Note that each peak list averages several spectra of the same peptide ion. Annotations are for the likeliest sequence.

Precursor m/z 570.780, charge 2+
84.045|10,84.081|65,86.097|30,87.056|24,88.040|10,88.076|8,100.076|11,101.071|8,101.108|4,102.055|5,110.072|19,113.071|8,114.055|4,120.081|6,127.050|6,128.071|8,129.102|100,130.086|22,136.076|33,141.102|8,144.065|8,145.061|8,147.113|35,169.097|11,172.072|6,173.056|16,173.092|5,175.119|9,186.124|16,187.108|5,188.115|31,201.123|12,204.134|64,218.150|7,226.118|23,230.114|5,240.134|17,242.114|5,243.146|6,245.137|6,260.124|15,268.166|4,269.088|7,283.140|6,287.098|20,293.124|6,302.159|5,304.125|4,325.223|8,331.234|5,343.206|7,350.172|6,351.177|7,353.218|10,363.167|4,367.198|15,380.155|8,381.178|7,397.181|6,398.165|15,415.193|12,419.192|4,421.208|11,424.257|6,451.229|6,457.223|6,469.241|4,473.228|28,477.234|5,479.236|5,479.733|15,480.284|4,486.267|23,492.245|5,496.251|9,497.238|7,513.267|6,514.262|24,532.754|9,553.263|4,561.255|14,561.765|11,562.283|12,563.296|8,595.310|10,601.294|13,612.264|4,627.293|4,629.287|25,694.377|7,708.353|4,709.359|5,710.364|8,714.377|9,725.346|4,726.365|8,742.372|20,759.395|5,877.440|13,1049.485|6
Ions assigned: y1 = 147.113 | y2 = 204.134 | y5 = 627.293 | y6 = 726.365 | y9^2+ = 513.267 | b2 = 173.056 | b3 = 287.098 | b4 = 415.193 | b5 = 514.262 | b6 = 629.287 | b7 = 742.372 | y1-18 = 129.102 | y1-17 = 130.086 | y2-18 = 186.124 | y2-17 = 187.108 | y3-18 = 381.178 | y6-18 = 708.353 | b3-18 = 269.088 | b4-18 = 397.181 | b4-17 = 398.165 | b5-18 = 496.251 | b5-17 = 497.238 | b6-17 = 612.264 | b7-17 = 725.346 | a1 = 88.040 | a2 = 145.061 | a5 = 486.267 | a6 = 601.294 | a7 = 714.377 | imm. K-17 = 84.081 | imm. L/I = 86.097 | imm. N = 87.056 | imm. K = 101.108 | imm. Y = 136.076
Interpretation: DGNKVDLY(+31.99)GK, probability 99%
PTMs: dioxidation on Y8; Molecular formula: C48H77N13O19; Theoretical neutral mass: 1139.5459 Da; Matched intensity: 54%; Taxon: Escherichia coli; Residues whose order the peaks leave open: none

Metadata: Organism(s): Escherichia coli. The data were collected using HCD fragmentation.